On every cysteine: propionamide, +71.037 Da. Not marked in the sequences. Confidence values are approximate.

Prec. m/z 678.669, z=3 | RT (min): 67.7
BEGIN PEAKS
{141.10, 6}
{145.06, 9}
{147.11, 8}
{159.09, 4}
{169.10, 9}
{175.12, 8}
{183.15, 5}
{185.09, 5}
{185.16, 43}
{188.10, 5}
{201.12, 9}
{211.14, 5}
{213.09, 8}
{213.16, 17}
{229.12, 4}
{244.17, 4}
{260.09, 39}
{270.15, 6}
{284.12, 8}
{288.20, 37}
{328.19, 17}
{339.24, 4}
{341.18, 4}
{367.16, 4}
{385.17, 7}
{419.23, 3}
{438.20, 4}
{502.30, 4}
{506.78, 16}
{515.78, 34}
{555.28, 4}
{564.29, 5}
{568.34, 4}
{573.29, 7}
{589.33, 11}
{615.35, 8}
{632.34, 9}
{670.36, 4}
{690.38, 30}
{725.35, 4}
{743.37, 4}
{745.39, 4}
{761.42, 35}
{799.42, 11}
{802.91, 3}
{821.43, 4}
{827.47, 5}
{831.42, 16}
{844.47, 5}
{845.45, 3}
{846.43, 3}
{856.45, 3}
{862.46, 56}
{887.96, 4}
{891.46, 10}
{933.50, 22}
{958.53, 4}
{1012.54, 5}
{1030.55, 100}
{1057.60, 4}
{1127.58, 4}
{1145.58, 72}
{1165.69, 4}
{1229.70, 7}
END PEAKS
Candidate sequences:
  SGDLGDMEPLKGTTPLM(ox)QK (0.90)
Chemical formula: C85H144N22O31S2; Backbone bonds with an ion: 9 of 18; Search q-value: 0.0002; Organism: Homo sapiens; Precursor neutral mass: 2032.985 Da; Stretches of unproven order: S1-G2, M7-E8, P9-K11, G12-T14, P15-Q18
Peak labels:
b2 145.06
y1 147.11
b3 260.09
y5-64 568.34
y11^2 615.35
y5 632.34
y13^2 745.39
y15-64^2 799.42
y14^2 802.91
y8-64 827.47
y15^2 831.42
y16^2 887.96
y8 891.46
y11-64 1165.69
y11 1229.70

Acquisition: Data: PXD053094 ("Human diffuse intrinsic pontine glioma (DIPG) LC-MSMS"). Species sampled: Homo sapiens. Experimental condition: material: anti-Flag immunoprecipitate from whole-cell lysate; extract: Flag affinity pull-down, SDS-PAGE gel bands. Proteins were subjected to digestion with trypsin. The mass spectrometer used was Q Exactive HF, with HCD as the fragmentation method.